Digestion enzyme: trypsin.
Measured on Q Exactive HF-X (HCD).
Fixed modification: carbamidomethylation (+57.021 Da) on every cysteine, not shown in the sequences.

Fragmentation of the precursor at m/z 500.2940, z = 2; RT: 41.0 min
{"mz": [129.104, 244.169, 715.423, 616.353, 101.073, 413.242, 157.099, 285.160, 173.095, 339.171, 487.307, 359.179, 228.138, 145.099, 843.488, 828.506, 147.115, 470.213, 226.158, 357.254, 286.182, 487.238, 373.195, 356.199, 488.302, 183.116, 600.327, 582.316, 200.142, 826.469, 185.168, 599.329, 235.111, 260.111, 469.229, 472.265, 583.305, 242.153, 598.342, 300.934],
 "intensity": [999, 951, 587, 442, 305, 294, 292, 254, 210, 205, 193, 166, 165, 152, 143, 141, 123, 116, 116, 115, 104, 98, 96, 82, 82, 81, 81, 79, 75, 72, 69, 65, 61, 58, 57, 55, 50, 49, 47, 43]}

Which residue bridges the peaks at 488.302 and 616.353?
The residue mass of glutamine (Q) is 128.059, which matches the gap of 128.051.

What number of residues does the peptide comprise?
It contains 9 residues.

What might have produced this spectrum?
GVQVQMIPK (confidence 99%)

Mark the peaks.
{"a(2)": 129.10, "y(2)": 244.17, "y(6)": 715.42, "y(5)": 616.35, "immonium Q": 101.07, "b(2)": 157.10, "b(3)": 285.16, "int VQM": 359.18, "int VQ": 228.14, "y(7)": 843.49, "y(1)": 147.12, "y(2)-H2O": 226.16, "y(3)": 357.25, "int QVQM": 487.24, "int QMI": 373.20, "int QVQ": 356.20, "y(4)": 488.30, "int VQ-CO": 200.14, "y(5)-NH3": 599.33, "int QM": 260.11, "int VQMI": 472.27}

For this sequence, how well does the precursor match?
Error +15.2 ppm vs. calculated m/z 500.2864.

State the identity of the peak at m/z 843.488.
m/z 843.488: y(7), the last 7 residues (QVQMIPK), charge 1+.

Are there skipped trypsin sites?
None.

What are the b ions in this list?
b2 and b3.